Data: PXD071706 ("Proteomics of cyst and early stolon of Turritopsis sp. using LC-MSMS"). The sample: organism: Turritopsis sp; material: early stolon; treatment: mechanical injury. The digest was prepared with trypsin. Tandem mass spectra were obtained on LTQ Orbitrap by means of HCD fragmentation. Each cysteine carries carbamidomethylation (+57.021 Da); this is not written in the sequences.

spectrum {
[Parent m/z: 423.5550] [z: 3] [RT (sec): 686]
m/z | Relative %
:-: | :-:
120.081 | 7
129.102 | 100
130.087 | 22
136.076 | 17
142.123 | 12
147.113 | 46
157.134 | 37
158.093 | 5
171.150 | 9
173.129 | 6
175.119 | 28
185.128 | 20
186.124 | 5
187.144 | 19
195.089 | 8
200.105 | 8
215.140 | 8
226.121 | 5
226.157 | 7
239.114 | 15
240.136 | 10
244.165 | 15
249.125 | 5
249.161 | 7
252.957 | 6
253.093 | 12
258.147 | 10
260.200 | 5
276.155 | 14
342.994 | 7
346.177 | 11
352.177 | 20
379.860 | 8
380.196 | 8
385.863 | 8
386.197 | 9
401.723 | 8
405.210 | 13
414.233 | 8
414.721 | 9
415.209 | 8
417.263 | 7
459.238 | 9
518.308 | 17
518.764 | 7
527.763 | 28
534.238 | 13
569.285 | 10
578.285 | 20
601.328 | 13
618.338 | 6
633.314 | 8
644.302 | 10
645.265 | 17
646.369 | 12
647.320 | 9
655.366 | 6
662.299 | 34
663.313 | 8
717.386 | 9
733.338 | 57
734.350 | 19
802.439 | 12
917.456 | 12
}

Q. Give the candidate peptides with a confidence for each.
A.
1. LTHDFHTNKR (prob. 99%)

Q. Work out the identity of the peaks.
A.
  120.081 imm F
  158.093 y1-NH3
  175.119 y1
  187.144 a2
  215.140 b2
  352.177 y8(3+)
  385.863 y9(3+)
  386.197 y9(3+) isotope
  401.723 y6(2+)
  417.263 y3
  459.238 y7(2+)
  518.308 y4
  518.764 y8-H2O(2+)
  527.763 y8(2+)
  569.285 y9-H2O(2+)
  578.285 y9(2+)
  655.366 y5
  733.338 b6-H2O
  802.439 y6
  917.456 y7